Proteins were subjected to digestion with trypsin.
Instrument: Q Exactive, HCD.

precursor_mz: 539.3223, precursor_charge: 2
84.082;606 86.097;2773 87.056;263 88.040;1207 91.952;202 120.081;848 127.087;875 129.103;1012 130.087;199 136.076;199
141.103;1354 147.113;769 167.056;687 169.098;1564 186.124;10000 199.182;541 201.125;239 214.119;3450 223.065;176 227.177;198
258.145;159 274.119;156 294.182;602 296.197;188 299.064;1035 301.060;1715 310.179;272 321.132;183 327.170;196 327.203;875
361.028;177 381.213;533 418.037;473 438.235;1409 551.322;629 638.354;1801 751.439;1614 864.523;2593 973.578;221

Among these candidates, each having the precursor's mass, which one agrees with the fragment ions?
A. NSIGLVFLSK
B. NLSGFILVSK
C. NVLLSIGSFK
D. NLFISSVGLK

C

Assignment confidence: 99%
Peak labels:
  84.082 imm K-NH3
  86.097 imm L/I
  87.056 a1
  120.081 imm F
  129.103 y1-H2O
  130.087 y1-NH3
  147.113 y1
  186.124 a2
  199.182 internal LL-CO
  201.125 internal LS
  214.119 b2
  227.177 internal LL
  258.145 internal SIG
  294.182 y2
  310.179 b3-NH3
  327.203 b3
  381.213 y3
  438.235 y4
  551.322 y5
  638.354 y6
  751.439 y7
  864.523 y8